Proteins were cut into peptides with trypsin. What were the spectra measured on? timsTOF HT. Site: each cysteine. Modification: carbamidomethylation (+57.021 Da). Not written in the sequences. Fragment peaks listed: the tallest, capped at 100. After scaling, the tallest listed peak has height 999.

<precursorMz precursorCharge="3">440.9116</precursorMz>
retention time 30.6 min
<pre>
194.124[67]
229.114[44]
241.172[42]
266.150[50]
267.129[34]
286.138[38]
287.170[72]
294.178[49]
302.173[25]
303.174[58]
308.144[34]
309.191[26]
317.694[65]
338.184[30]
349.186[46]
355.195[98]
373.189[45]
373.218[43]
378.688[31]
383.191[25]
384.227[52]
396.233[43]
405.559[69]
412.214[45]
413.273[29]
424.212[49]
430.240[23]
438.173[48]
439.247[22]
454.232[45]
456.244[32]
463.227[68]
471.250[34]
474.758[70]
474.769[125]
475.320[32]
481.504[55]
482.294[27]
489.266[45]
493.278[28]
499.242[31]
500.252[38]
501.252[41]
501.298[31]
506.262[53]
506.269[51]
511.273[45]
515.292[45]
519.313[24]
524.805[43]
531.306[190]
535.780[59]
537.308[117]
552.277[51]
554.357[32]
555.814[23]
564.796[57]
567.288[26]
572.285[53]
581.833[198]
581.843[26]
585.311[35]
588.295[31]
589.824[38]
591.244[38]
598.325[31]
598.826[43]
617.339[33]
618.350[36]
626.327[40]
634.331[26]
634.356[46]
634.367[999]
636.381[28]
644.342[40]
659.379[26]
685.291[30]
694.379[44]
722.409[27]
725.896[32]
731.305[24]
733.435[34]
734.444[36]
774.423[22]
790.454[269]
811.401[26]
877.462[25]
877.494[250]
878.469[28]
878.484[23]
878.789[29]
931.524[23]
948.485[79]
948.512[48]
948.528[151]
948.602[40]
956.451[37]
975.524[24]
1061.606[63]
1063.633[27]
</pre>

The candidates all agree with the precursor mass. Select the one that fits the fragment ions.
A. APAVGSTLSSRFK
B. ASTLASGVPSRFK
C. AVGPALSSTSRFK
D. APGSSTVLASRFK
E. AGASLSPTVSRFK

Answer: B
b and y ions matched: 2 for A, 13 for B, 2 for C, 2 for D and 3 for E.

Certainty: 0.99
Fragment assignments: {"y2 +FK": 294.178, "y4 +SR": 537.308, "y5 +P": 634.367, "y6 +V": 733.435, "y7 +G": 790.454, "y8 +S": 877.494, "y8 2+": 439.247, "y9 +A": 948.528, "y9 2+": 474.769, "y10 +L": 1061.606, "y10 2+": 531.306, "y11 2+ +T": 581.833, "b7": 588.295, "y4-H2O": 519.313, "y5-NH3": 617.339, "y8-H2O 2+": 430.240, "b4-H2O": 355.195}